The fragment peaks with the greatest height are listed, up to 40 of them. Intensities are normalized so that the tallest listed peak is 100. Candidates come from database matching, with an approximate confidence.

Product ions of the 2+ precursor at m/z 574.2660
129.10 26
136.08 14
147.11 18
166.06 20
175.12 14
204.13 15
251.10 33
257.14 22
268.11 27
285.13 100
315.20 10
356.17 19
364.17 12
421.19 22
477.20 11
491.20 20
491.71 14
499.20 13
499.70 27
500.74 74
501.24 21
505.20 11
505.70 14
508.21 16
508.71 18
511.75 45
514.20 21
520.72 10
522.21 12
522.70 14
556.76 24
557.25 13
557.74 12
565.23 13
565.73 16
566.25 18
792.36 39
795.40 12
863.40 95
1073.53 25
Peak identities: y1 +K 147.11 | y2 +G 204.13 | y3 +C[Carbamidomethyl] 364.17 | y4 +G 421.19 | y8 792.36 | y9 +A 863.40 | y10++ +H 500.74 | b2 +FH 285.13 | b3 +A 356.17 | y1-H2O 129.10 | a2 257.14
Match: FHAGTNVGC[Carbamidomethyl]GK, very high
Mods: carbamidomethylation on C9 | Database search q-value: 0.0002 | Neutral mass: 1146.517 Da | Residues whose order the peaks leave open: G4-V7

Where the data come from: Protein cleavage by trypsin. Acquired on LTQ Orbitrap Elite with HCD.